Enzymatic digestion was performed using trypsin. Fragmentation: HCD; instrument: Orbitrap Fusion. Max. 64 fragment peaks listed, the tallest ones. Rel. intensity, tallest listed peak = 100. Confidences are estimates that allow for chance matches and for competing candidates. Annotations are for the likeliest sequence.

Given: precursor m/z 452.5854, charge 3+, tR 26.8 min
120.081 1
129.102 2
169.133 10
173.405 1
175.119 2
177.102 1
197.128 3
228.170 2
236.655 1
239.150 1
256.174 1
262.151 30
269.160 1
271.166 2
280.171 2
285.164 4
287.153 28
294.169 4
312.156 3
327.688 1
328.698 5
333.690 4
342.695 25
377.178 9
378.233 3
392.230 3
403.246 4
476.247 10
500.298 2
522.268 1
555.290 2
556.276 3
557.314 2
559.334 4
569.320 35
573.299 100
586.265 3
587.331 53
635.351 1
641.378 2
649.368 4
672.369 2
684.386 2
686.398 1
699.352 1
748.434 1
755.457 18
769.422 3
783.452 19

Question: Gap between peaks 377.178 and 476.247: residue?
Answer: The residue matching the gap of 99.069 is valine (V), residue mass 99.068.

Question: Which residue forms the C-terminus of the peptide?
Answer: It is arginine (R).

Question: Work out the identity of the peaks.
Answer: 120.081: b2-NH3^2+ | 169.133: internal-PV-CO | 175.119: y1 | 197.128: internal-PV | 239.150: b2-NH3 | 256.174: b2 | 262.151: y2 | 285.164: b5-H2O^2+ | 287.153: y5^2+ | 294.169: b5^2+ | 312.156: internal-PVD | 333.690: b6-H2O^2+ | 342.695: b6^2+ | 377.178: y3 | 392.230: b7^2+ | 403.246: b3 | 476.247: y4 | 500.298: b4 | 555.290: y5-H2O | 556.276: y5-NH3 | 559.334: a5 | 569.320: b5-H2O | 573.299: y5 | 587.331: b5 | 672.369: y6 | 684.386: b6 | 755.457: a7 | 769.422: y7 | 783.452: b7

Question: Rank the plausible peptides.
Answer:
  VRFPSPVPVDSR [99%]

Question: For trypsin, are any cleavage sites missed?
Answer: missed=1; after R2.

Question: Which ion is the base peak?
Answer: m/z 573.299: y5, the last 5 residues (PVDSR), charge 1+.

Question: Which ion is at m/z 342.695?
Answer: It is b6^2+ at m/z 342.695: the first 6 residues (VRFPSP), charge 2+.

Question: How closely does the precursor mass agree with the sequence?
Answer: The mass error is -1.0 ppm, as the calculated m/z is 452.5859.